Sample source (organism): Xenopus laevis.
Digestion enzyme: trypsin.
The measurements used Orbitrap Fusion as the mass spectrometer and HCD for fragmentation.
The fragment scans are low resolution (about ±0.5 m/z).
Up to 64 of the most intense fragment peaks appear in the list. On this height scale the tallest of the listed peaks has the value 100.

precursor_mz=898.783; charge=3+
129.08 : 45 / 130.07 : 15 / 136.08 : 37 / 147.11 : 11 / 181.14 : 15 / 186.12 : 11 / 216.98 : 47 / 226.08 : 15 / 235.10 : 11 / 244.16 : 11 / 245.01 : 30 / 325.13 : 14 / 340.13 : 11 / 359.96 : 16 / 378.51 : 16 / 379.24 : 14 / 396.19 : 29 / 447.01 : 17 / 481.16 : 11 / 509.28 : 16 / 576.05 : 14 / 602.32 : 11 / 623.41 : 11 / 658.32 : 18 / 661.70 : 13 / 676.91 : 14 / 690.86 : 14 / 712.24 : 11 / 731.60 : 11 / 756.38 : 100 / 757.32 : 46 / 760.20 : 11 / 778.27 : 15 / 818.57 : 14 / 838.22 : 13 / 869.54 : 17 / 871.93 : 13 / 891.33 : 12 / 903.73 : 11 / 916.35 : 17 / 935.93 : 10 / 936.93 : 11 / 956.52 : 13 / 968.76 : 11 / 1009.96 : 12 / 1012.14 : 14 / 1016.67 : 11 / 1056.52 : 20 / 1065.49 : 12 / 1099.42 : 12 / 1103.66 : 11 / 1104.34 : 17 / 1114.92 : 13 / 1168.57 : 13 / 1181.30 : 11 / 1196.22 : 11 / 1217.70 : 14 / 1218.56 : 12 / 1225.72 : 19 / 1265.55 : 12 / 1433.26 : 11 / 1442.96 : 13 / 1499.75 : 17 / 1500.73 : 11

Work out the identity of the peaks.
147.11 [y1+] | 181.14 [y3++] | 602.32 [y6+] | 756.38 [y8+] | 869.54 [y9+] | 1103.66 [y11+] | 658.32 [y13++] | 1499.75 [y15+] | 935.93 [y18++] | 1168.57 [y22++] | 1225.72 [y23++] | 245.01 [b2+] | 359.96 [b3+] | 447.01 [b4+] | 576.05 [b5+] | 129.08 [y1-H2O+] | 1265.55 [b24-H2O++] | 216.98 [a2+] | 757.32 [y8+ iso1] | 1500.73 [y15+ iso1]

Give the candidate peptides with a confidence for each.
DEDSETFSFHPSVISFLPGGLAITK [99%]